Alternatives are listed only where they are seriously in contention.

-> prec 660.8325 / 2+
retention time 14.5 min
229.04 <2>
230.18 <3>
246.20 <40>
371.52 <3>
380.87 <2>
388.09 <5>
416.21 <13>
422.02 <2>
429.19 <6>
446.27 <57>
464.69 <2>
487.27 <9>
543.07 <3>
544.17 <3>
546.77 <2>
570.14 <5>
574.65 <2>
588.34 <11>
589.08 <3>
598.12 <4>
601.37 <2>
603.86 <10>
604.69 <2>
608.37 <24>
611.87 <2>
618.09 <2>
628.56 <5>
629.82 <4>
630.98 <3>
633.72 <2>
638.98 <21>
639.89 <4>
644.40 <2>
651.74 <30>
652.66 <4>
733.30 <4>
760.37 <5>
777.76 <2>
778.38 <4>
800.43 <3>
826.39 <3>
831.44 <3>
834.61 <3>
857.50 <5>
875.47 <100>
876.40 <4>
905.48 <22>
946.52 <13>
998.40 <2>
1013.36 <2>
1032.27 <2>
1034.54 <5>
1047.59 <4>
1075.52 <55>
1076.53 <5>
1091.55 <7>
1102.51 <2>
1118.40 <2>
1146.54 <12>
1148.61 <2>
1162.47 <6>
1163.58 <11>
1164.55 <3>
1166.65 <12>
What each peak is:
- y2, 246.20
- b2, 416.21
- y4-NH3, 429.19
- y4, 446.27
- b3, 487.27
- y5-NH3, 544.17
- b4, 588.34
- p-H2O++, 651.74
- y7, 733.30
- b6, 760.37
- b7-H2O, 857.50
- b7, 875.47
- b7 M+1, 876.40
- y9, 905.48
- b8, 946.52
- y10, 1034.54
- a9, 1047.59
- b9, 1075.52
- b9 M+1, 1076.53
- b10, 1146.54
Call: [TMT6plex]-GEATATDAEAR
How sure: very strong
Formula: C50[13C]4H90N15[15N]O22
Calculated mass: 1319.6520 Da
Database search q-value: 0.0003
From protein: Pericentrin (PCNT, O95613)
Location: 1393-1403
Organism: Homo sapiens
Observed mass: 1319.650 Da
Order taken from the database: A5-T6

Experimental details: Taxonomy: Homo sapiens. Recorded for this sample: fraction: 2. The digest was prepared with trypsin. The mass spectrometer used was Orbitrap Fusion Lumos, with CID as the fragmentation method. Fragment tolerance: 0.5 m/z.